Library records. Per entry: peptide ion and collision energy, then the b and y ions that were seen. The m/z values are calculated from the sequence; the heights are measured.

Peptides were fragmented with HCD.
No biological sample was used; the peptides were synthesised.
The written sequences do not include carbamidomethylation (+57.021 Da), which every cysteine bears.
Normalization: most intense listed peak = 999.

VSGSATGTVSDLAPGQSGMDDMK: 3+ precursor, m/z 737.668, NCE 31
1065.434/999[y_10] 533.221/954[y_10^2] 962.443/304[b_11]
147.113/284[y_1] 783.301/254[y_7] 278.153/250[y_2]
968.381/208[y_9] 696.269/122[y_6] 661.315/92[b_8]
625.281/90[y_12^2] 187.108/87[b_2] 1136.471/86[y_11]
1146.564/71[b_13] 331.161/60[b_4] 1249.555/60[y_12]
393.180/52[y_3] 392.154/49[y_7^2] 402.198/47[b_5]
508.207/47[y_4] 1075.527/39[b_12] 639.248/38[y_5]
320.127/34[y_5^2] 760.384/32[b_9] 560.267/31[b_7]
568.739/31[y_11^2] 911.360/21[y_8] 456.184/21[y_8^2]
847.416/21[b_10] 905.403/14[y_18^2] 726.311/14[y_14^2]
1364.582/7[y_13]

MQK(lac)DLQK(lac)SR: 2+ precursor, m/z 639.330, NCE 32
175.119/999[y_1] 1018.553/734[y_7] 260.106/520[b_2]
818.437/508[y_6] 262.151/483[y_2] 703.410/379[y_5]
590.326/316[y_4] 462.267/301[y_3] 460.222/266[b_3]
552.274/228[b_8^2] 688.333/113[b_5] 1103.540/69[b_8]
573.809/64[y_8^2] 509.780/58[y_7^2] 816.392/20[b_6]
575.249/16[b_4] 1146.611/13[y_8]

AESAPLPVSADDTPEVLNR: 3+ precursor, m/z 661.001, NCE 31
727.410/999[y_6] 364.208/749[y_6^2] 201.087/385[b_2]
175.119/313[y_1] 501.314/257[y_4] 402.246/243[y_3]
288.119/227[b_3] 569.293/191[b_6] 1216.580/180[y_11]
828.457/166[y_7] 1058.511/154[y_9] 706.854/154[y_13^2]
359.156/136[b_4] 943.484/106[y_8] 630.357/101[y_5]
1129.548/96[y_10] 289.162/86[y_2] 852.446/82[b_9]
456.209/75[b_5] 1412.702/65[y_13] 414.732/49[y_7^2]
765.414/46[b_8] 847.441/40[y_16^2] 1315.649/29[y_12]
608.794/28[y_11^2] 1153.537/24[b_12] 1480.680/16[b_15]
811.923/13[y_15^2] 1038.510/9[b_11] 763.396/7[y_14^2]
1254.585/6[b_13] 923.483/2[b_10]

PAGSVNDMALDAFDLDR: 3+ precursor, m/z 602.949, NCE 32
851.389/999[y_7] 641.289/960[b_7] 641.293/960[y_11^2]
175.119/843[y_1] 665.325/734[y_5] 736.362/689[y_6]
403.230/688[y_3] 518.257/687[y_4] 518.259/687[y_9^2]
964.473/432[y_8] 843.367/371[b_9] 313.151/271[b_4]
1035.510/250[y_9] 226.119/247[b_3] 772.329/238[b_8]
526.262/140[b_6] 169.097/116[b_2] 1071.478/110[b_11]
412.219/105[b_5] 333.166/98[y_5^2] 956.451/79[b_10]
290.146/64[y_2]

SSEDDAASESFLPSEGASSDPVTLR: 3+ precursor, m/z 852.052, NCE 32
585.372/999[y_5] 658.328/687[y_13^2] 874.463/402[y_8]
1315.649/395[y_13] 1002.521/361[y_10] 175.119/240[y_1]
1218.596/206[y_12] 787.431/201[y_7] 945.500/171[y_9]
1131.564/137[y_11] 714.870/111[y_14^2] 293.190/95[y_5^2]
389.251/87[y_3] 892.317/87[b_9] 700.399/83[y_6]
609.802/83[y_12^2] 676.242/79[b_7] 473.254/78[y_9^2]
304.114/68[b_3] 501.764/61[y_10^2] 288.203/61[y_2]
1239.501/55[b_12] 605.205/54[b_6] 175.071/47[b_2]
979.349/47[b_10] 534.168/44[b_5] 1428.733/39[y_14]
419.141/37[b_4] 566.286/33[y_11^2] 1126.417/27[b_11]
350.703/23[y_6^2] 1010.995/15[y_20^2] 763.274/13[b_8]
488.319/7[y_4] 1336.554/5[b_13]

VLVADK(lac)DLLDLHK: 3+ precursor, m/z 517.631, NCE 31
213.160/999[b_2] 620.333/557[y_10^2] 669.867/491[y_11^2]
853.478/444[y_7] 512.283/405[y_4] 284.172/361[y_2]
147.113/357[y_1] 625.367/342[y_5] 397.256/319[y_3]
584.814/275[y_9^2] 738.451/229[y_6] 1239.658/216[y_10]
527.301/170[y_8^2] 1168.621/135[y_9] 369.729/78[y_6^2]
813.435/68[b_7] 1053.594/65[y_8] 726.409/62[y_12^2]
312.228/52[b_3] 1338.726/26[y_11] 383.265/19[b_4]
407.221/12[b_7^2] 349.708/10[b_6^2] 313.187/9[y_5^2]
926.519/7[b_8]

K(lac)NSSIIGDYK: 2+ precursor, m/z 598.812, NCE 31
147.113/999[y_1] 882.457/911[y_8] 310.176/870[y_2]
482.225/775[y_4] 595.309/634[y_5] 315.166/617[b_2]
996.500/604[y_9] 795.425/383[y_7] 708.393/196[y_6]
498.753/179[y_9^2] 602.314/176[b_5] 402.198/159[b_3]
887.447/102[b_8] 715.398/21[b_6]

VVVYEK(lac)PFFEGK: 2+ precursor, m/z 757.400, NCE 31
199.144/999[b_2] 724.366/748[y_6] 298.213/207[b_3]
1216.589/188[y_9] 924.483/176[y_7] 1053.525/154[y_8]
204.134/154[y_2] 480.245/142[y_4] 333.177/111[y_3]
1315.657/111[y_10] 147.113/98[y_1] 608.798/60[y_9^2]
590.318/32[b_5] 627.314/30[y_5] 790.435/21[b_6]
461.276/20[b_4] 462.745/19[y_7^2] 527.266/15[y_8^2]
362.687/14[y_6^2] 655.837/9[b_10^2] 1310.667/8[b_10]
887.487/7[b_7] 658.332/6[y_10^2] 444.247/4[b_7^2]
1181.624/1[b_9] 1367.688/1[b_11]

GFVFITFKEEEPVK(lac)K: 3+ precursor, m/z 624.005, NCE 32
205.097/999[b_2] 783.924/676[y_12^2] 543.350/580[y_4]
710.390/564[y_11^2] 653.848/419[y_10^2] 304.166/404[b_3]
347.229/381[y_2] 147.113/352[y_1] 833.459/339[y_13^2]
529.790/305[y_8^2] 930.478/295[y_7] 801.435/232[y_6]
603.324/199[y_9^2] 272.179/178[y_4^2] 1058.573/162[y_8]
1306.689/105[y_10] 672.393/81[y_5] 446.297/72[y_3]
451.234/60[b_4] 1205.641/57[y_9] 401.221/17[y_6^2]
535.289/15[b_9^2] 1419.773/13[y_11] 812.434/9[b_7]
1327.657/8[b_11] 1069.572/8[b_9] 940.529/6[b_8]
665.366/4[b_6] 1198.614/3[b_10]

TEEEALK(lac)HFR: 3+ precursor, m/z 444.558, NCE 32
175.119/999[y_1] 459.246/809[y_3] 231.098/791[b_2]
659.362/612[y_4] 322.187/460[y_2] 422.245/426[y_6^2]
772.446/421[y_5] 551.288/280[y_8^2] 843.484/269[y_6]
486.767/212[y_7^2] 615.809/195[y_9^2] 330.185/152[y_4^2]
972.526/142[y_7] 230.127/79[y_3^2] 360.140/53[b_3]
386.727/52[y_5^2] 1101.569/8[y_8]

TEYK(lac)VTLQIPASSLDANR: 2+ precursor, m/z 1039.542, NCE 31
930.464/999[y_9] 1385.738/342[y_13] 594.277/310[b_4]
175.119/307[y_1] 1043.548/300[y_10] 1171.607/225[y_11]
1484.807/137[y_14] 1284.691/134[y_12] 360.199/123[y_3]
231.098/97[b_2] 693.345/97[b_5] 675.342/95[y_6]
394.161/88[b_3] 475.226/84[y_4] 794.393/78[b_6]
1148.620/65[b_9] 289.162/62[y_2] 588.310/57[y_5]
1035.536/52[b_8] 833.411/43[y_8] 762.374/36[y_7]
907.477/27[b_7] 952.486/9[b_17^2] 522.278/3[y_10^2]